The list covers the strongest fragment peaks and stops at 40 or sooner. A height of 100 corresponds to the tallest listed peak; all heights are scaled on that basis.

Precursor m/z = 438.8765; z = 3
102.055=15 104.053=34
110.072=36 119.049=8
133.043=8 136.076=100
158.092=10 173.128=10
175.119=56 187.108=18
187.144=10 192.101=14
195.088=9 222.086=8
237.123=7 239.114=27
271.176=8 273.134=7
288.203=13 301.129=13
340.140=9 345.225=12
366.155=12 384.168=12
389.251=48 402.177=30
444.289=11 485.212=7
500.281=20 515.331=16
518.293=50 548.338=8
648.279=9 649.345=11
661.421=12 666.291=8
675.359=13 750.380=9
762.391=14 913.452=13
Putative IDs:
- YTHYTMETLR - very high, 99%
Calculated monoisotopic mass: 1313.6074 Da | Intensity explained: 71% | Bonds covered: 7 of 9 | Species: Dreissena polymorpha | Measured neutral mass: 1313.608 Da
Marked peaks:
102.055=15[imm E] 104.053=34[imm M]
110.072=36[imm H] 119.049=8[unknown]
133.043=8[unknown] 136.076=100[imm Y]
158.092=10[y1-NH3+] 173.128=10[unknown]
175.119=56[y1+] 187.108=18[unknown]
187.144=10[unknown] 192.101=14[unknown]
195.088=9[unknown] 222.086=8[unknown]
237.123=7[a2+] 239.114=27[int(TH)]
271.176=8[y2-NH3+] 273.134=7[int(HY-CO)]
288.203=13[y2+] 301.129=13[int(HY)]
340.140=9[unknown] 345.225=12[unknown]
366.155=12[unknown] 384.168=12[b3-H2O+]
389.251=48[y3+] 402.177=30[b3+]
444.289=11[unknown] 485.212=7[unknown]
500.281=20[y4-H2O+] 515.331=16[unknown]
518.293=50[y4+] 548.338=8[unknown]
648.279=9[b5-H2O+] 649.345=11[unknown]
661.421=12[unknown] 666.291=8[b5+]
675.359=13[unknown] 750.380=9[y6+]
762.391=14[unknown] 913.452=13[y7+]

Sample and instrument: The sample derives from Dreissena polymorpha. The peptides come from proteins digested with trypsin. Instrument for these spectra: Q Exactive HF.